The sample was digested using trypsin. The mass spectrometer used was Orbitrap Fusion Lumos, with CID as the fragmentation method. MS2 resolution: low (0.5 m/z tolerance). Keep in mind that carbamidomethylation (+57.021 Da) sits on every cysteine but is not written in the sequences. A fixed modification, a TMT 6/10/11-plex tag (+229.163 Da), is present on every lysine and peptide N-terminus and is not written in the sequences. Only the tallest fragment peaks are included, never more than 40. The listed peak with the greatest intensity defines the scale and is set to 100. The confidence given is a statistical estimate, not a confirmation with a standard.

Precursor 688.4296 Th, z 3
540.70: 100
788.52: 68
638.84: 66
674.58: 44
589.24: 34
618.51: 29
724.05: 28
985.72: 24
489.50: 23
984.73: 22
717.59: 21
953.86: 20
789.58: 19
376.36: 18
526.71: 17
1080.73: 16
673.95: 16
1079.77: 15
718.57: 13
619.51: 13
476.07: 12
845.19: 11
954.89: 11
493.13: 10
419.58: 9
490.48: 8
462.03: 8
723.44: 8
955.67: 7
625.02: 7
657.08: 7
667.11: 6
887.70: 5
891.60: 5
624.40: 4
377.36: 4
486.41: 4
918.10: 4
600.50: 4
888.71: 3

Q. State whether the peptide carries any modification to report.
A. None to report.

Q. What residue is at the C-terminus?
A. Lysine [K].

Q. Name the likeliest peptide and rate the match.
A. KYSLEPVAVELK
Certainty: confident
Other contenders: none

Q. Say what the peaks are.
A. y1 (376.36), y2 (489.50), y3 (618.51), y4 (717.59), y5 (788.52), y6 (887.70), y7 (984.73), y7(2+) (493.13), b3(2+) (419.58), b4(2+) (476.07), b5 (1079.77), b5(2+) (540.70), b6(2+) (589.24), b7(2+) (638.84), b8(2+) (673.95), b9(2+) (723.44), y3-18 (600.50), y1 13C (377.36), y2 13C (490.48), y3 13C (619.51), y4 13C (718.57), y5 13C (789.58), y6 13C (888.71)

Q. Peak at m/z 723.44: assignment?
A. The signal at m/z 723.44 corresponds to b9(2+), namely the first 9 residues (KYSLEPVAV), charge 2+.

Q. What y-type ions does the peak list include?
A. y1, y2, y3, y4, y5, y6 and y7.

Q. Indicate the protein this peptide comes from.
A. Phosphoglycerate kinase 1 (PGK1, P00558), residues 75 to 86.

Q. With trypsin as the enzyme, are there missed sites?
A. Uncut after K1; total 1.